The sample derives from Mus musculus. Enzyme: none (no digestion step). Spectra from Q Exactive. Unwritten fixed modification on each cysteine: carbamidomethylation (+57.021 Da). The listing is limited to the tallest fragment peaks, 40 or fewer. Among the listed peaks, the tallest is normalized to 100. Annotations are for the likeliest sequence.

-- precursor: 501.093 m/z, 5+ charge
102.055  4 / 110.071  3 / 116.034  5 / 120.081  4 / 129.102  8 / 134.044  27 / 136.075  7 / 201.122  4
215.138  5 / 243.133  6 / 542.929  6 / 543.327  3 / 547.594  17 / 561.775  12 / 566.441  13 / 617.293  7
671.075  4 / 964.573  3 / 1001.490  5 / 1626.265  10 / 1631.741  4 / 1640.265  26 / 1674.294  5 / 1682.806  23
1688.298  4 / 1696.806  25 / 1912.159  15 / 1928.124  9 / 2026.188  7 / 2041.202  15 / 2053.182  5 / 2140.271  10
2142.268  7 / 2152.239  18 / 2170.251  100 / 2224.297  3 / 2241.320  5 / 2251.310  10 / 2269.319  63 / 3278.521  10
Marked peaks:
| m/z | ion |
|---|---|
| 134.044 | y1 +D |
| 243.133 | b2 +LE |
| 617.293 | b5 +MKD |
| 1912.159 | b16 |
| 2041.202 | b17 +E |
| 2170.251 | b18 +E |
| 2269.319 | b19 +V |
| 116.034 | y1-H2O |
| 2152.239 | b18-H2O |
| 2251.310 | b19-H2O |
| 215.138 | a2 |
| 2142.268 | a18 |
| 2241.320 | a19 |
| 201.122 | internal-TV |
| 102.055 | imm. E |
Putative peptide: LEMKDIKKTRKIKTVVEEVVD (0.90)
Modifications: none
Share of listed intensity explained: 56%
Bonds covered: 7 of 20
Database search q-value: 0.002
From protein: Keratin, type I cytoskeletal 20 (Krt20, Q9D312)
Measured neutral mass: 2500.429 Da
Order not fixed by the main ion series: L1-E2, M3-D5, I6-V16